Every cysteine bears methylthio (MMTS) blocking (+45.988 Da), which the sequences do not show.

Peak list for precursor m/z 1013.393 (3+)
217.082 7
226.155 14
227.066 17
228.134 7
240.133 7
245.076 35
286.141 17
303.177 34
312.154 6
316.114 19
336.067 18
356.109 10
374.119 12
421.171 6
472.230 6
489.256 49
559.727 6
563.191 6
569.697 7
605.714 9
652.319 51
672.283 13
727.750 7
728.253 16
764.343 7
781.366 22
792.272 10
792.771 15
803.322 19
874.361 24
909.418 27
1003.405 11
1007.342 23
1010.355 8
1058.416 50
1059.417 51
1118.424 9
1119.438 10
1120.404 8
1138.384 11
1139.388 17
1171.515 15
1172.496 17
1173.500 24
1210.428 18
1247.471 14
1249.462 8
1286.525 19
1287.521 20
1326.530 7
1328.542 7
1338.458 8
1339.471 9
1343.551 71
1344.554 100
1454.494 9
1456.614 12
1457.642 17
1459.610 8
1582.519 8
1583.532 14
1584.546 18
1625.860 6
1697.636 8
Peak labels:
y2 303.177
y3 489.256
y4 652.319
y5 781.366
y6 909.418
y7 1058.416
y8 1171.515
y9 1286.525
y10 1343.551
y10^2 672.283
y11 1456.614
b3 336.067
b9 1007.342
b10 1138.384
b10^2 569.697
b12 1338.458
b14 1582.519
y3-17 472.230
y5-17 764.343
y10-17 1326.530
b20-18^2 1120.404
int DT 217.082
int PK 226.155
int ED-18 227.066
int ED 245.076
int IGD 286.141
int AED 316.114
int EDE-18 356.109
int EDE 374.119
int QEY 421.171
y7 M+1 1059.417
y9 M+1 1287.521
b12 M+1 1339.471
y10 M+1 1344.554
b14 M+1 1583.532
b14 M+2 1584.546
Candidate: CGEPKDTDDMAEDEIGDLCQEYWQR (confident)
Formula: C123H184N32O48S5
Backbone bonds with an ion: 14 of 24
Source protein: Skin secretory protein xP2-like isoform X1 (LOC103514141, A0A1S3D9I6)
Species: Diaphorina citri
Order not fixed by the main ion series: C1-E3, P4-D9, A11-E12, D13-E14, Q24-R25

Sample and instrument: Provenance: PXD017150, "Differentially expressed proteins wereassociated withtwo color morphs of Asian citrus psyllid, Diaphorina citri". Taxonomy: Diaphorina citri. Enzyme used for proteolysis: trypsin. Spectra from Q Exactive.